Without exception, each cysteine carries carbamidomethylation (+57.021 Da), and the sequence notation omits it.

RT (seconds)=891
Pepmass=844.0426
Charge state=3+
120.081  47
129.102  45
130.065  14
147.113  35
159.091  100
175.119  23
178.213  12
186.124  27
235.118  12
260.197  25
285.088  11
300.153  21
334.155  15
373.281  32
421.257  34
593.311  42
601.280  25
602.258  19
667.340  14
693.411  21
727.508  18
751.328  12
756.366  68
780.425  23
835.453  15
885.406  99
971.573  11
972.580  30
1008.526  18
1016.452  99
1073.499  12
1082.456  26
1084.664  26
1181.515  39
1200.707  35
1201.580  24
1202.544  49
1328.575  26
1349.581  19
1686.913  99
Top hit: GELMPHGSSEGVFWMEYGDFVR (0.90)
Error: -1.3 ppm; Explained intensity: 54%; Bond coverage: 10 of 21; Residues whose order the peaks leave open: G1-L3, M4-G11, G18-D19, F20-V21
Marked peaks:
mz,ion
120.081,imm. F
159.091,imm. W
175.119,y1
235.118,PH internal
300.153,b3
334.155,FW internal
421.257,y3
593.311,y5
756.366,y6
885.406,y7
1016.452,y8
1082.456,b11
1181.515,b12
1202.544,y9
1328.575,b13
1349.581,y10
Another precursor seems to contribute: WDGKDLEDLQILIK, 2+, precursor 843.46. Ions: y1 147.113, y2 260.197, y3 373.281, b5 602.258, y6 727.508, y8 971.573, y9 1084.664

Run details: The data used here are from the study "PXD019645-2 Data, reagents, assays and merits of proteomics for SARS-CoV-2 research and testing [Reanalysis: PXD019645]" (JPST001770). Enzyme used for proteolysis: trypsin. These spectra were measured on Orbitrap Fusion Lumos.